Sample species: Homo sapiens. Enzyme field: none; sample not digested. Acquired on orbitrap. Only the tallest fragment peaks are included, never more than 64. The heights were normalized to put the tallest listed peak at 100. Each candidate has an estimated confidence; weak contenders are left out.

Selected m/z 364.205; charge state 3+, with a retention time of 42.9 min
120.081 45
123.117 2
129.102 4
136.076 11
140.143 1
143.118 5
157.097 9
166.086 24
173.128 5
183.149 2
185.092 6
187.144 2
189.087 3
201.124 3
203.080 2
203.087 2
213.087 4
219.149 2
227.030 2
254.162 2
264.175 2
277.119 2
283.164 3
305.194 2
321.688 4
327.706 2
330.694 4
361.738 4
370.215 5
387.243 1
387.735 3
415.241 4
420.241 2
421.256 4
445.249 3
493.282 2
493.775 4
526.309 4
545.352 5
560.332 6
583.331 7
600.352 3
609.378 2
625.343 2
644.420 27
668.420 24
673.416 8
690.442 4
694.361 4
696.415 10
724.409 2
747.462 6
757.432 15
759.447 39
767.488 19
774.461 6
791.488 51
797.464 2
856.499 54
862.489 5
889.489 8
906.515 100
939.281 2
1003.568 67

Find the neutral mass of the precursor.
Neutral mass: 1089.593 Da; formula: (m/z − 1.00728) × 3.

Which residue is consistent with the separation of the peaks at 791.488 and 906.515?
The gap comes to 115.027. The residue that fits is aspartate (D), residue mass 115.027.

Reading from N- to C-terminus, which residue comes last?
F, phenylalanine.

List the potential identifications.
SPDTLRRVF
Probability: 0.99

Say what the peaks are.
immonium F at 120.081, a2+ at 157.097, y1+ at 166.086, b2+ at 185.092, int. PD at 213.087, y6-H2O++ at 387.243, y6-NH3++ at 387.735, y3+ at 421.256, y7-NH3++ at 445.249, y8-H2O++ at 493.282, y8-NH3++ at 493.775, y4-NH3+ at 560.332, y5-NH3+ at 673.416, y5+ at 690.442, y6-NH3+ at 774.461, y6+ at 791.488, y7-NH3+ at 889.489, y7+ at 906.515, y8+ at 1003.568

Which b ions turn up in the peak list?
b2.